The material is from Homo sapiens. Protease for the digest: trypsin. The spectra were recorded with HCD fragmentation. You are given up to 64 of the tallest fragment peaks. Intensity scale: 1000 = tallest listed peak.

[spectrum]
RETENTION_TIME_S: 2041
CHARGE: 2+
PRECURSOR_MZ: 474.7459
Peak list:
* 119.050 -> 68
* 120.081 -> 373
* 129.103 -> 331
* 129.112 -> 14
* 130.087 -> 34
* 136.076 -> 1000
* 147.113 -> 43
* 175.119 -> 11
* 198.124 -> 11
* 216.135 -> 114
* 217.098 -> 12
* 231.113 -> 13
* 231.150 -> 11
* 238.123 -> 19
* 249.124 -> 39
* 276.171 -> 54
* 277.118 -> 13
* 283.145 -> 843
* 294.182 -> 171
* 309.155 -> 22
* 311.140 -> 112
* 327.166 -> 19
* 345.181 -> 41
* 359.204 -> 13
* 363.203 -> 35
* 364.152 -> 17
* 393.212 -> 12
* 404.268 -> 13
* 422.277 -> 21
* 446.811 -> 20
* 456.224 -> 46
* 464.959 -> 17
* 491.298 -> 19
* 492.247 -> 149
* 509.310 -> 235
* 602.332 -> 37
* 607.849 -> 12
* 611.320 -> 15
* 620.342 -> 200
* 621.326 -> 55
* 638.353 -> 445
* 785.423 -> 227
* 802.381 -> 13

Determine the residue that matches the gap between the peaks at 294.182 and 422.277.
Measured gap 128.095 versus residue mass 128.095: a match to lysine (K).

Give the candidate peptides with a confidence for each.
YFESKFK
ID confidence: 0.99

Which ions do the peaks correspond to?
- y1, 147.113
- y2, 294.182
- y3, 422.277
- y4, 509.310
- y5, 638.353
- y6, 785.423
- y6^2, 393.212
- b2, 311.140
- b6, 802.381
- y1-18, 129.103
- y1-17, 130.087
- y2-18, 276.171
- y3-18, 404.268
- y4-18, 491.298
- y5-18, 620.342
- y5-17, 621.326
- a2, 283.145
- internal SK-18, 198.124
- internal SK, 216.135
- internal FE-28, 249.124
- internal FE, 277.118
- internal SKF, 363.203
- internal FES, 364.152
- internal FESK, 492.247
- immonium F, 120.081
- immonium Y, 136.076

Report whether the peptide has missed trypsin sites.
The chain stayed uncut after K5, which makes 1.

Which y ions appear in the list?
y1, y2, y3, y4, y5 and y6.